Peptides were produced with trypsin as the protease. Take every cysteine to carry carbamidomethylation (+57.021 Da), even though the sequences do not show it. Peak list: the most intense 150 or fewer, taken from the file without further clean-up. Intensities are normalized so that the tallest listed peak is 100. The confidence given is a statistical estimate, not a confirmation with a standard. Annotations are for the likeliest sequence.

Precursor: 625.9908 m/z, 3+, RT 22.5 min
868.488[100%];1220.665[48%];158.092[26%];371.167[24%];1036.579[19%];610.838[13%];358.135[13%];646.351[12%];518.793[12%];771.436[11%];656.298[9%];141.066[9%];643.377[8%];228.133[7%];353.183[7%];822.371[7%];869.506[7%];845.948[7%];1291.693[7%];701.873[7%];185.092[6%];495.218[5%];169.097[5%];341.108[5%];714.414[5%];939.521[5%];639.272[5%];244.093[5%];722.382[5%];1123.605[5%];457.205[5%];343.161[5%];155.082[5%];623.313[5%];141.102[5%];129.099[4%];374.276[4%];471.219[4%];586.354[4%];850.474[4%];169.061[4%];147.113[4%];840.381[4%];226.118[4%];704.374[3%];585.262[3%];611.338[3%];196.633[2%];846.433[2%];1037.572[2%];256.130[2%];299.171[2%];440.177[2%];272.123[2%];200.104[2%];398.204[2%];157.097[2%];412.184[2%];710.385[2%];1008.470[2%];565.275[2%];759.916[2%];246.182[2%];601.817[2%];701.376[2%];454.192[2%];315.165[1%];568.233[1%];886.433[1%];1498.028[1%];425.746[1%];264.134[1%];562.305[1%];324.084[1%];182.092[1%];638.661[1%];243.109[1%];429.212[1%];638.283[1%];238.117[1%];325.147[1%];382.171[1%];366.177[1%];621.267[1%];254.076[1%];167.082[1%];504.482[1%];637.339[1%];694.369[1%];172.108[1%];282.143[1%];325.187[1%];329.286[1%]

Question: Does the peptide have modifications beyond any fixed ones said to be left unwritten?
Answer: The answer is no.

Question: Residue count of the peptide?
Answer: 20 amino acid residues.

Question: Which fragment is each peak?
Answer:
y1 +K: 147.113
y2 +V: 246.182
y3 +K: 374.276
y5 +PD: 586.354
y6 +G: 643.377
y7 +A: 714.414
y8 +G: 771.436
y9 +P: 868.488
y10 +A: 939.521
y11 +P: 1036.579
y11++: 518.793
y12 +S: 1123.605
y12++: 562.305
y13 +P: 1220.665
y13++: 610.838
y14 +A: 1291.693
y14++: 646.351
y15++ +Q: 710.385
y16++ +V: 759.916
y18++ +GD: 845.948
b3 +NAG: 243.109
b4 +D: 358.135
b5 +V: 457.205
b6 +Q: 585.262
b7 +A: 656.298
b9 +PS: 840.381
b11 +PA: 1008.470
y9-H2O: 850.474
y9-H2O++: 425.746
y14-H2O++: 637.339
y15-H2O++: 701.376
y15-NH3++: 701.873
b2-NH3: 169.061
b4-NH3: 341.108
b5-NH3: 440.177
b6-NH3: 568.233
b7-H2O: 638.283
b7-NH3: 639.272
b9-H2O: 822.371
a2: 158.092
int AP-CO: 141.102
int PG: 155.082
int PS-CO: 157.097
int PS-H2O: 167.082
int AP: 169.097
int QA-CO: 172.108
int PS: 185.092
int QA: 200.104
int APG: 226.118
int VQ: 228.133
int APS-H2O: 238.117
int AGD: 244.093
int APS: 256.130
int PSP-H2O: 264.134
int GDV: 272.123
int PSP: 282.143
int VQA: 299.171
int DVQ: 343.161
int APSP: 353.183
int GPDK: 398.204
int PGAGPD: 495.218
y13++ isotope: 611.338

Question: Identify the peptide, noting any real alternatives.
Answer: NAGDVQAPSPAPGAGPDKVK
Confidence in the match: confident
Alternatives: none

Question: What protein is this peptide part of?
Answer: Altered inheritance of mitochondria protein 21 (SMACR_03393, A0A8S8ZTY2), residues 202 to 221.

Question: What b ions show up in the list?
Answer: b3, b4, b5, b6, b7, b9 and b11.

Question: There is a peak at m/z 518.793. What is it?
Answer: m/z 518.793 represents y11++, namely the last 11 residues (PAPGAGPDKVK), charge 2+.

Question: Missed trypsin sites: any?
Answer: 1 left uncut: after K18.